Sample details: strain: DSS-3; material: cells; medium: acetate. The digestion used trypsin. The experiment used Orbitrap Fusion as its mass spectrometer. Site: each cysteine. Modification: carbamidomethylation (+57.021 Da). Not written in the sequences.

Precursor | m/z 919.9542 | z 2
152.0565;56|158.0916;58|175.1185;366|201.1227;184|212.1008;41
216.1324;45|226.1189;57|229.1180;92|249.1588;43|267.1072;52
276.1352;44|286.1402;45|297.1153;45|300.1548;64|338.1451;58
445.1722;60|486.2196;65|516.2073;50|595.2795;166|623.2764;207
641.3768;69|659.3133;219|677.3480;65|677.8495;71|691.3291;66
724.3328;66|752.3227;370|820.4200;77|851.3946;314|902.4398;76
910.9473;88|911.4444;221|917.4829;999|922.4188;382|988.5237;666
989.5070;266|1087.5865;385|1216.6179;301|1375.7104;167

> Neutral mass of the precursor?
It comes to 1837.894 Da, via (m/z − 1.00728) × 2.

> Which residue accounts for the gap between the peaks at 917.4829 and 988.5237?
With a residue mass of 71.0371, alanine (A) matches the gap of 71.0408.

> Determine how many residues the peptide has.
Residues: 17.

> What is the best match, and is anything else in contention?
DLGEAHEVAPPVSNFTR - secure

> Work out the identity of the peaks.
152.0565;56 [?]|158.0916;58 [y1-NH3]|175.1185;366 [y1]|201.1227;184 [a2]|212.1008;41 [?]
216.1324;45 [?]|226.1189;57 [?]|229.1180;92 [b2]|249.1588;43 [?]|267.1072;52 [int(HE)]
276.1352;44 [?]|286.1402;45 [b3]|297.1153;45 [?]|300.1548;64 [int(LGE)]|338.1451;58 [int(EAH)]
445.1722;60 [?]|486.2196;65 [b5]|516.2073;50 [?]|595.2795;166 [a6]|623.2764;207 [b6]
641.3768;69 [?]|659.3133;219 [?]|677.3480;65 [y12²⁺]|677.8495;71 [y12²⁺ iso1]|691.3291;66 [?]
724.3328;66 [?]|752.3227;370 [b7]|820.4200;77 [y7]|851.3946;314 [b8]|902.4398;76 [?]
910.9473;88 [precursor-H2O²⁺]|911.4444;221 [precursor-NH3²⁺]|917.4829;999 [y8]|922.4188;382 [b9]|988.5237;666 [y9]
989.5070;266 [?]|1087.5865;385 [y10]|1216.6179;301 [y11]|1375.7104;167 [?]

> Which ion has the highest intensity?
Ion y8 is the peak at m/z 917.4829: the last 8 residues (PPVSNFTR), charge 1+.

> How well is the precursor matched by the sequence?
The error is -1.1 ppm, given a calculated m/z of 919.9552.

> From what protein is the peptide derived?
Anthranilate synthase component 1 (trpE, Q5LRI2, Ruegeria pomeroyi), residues 214 to 230.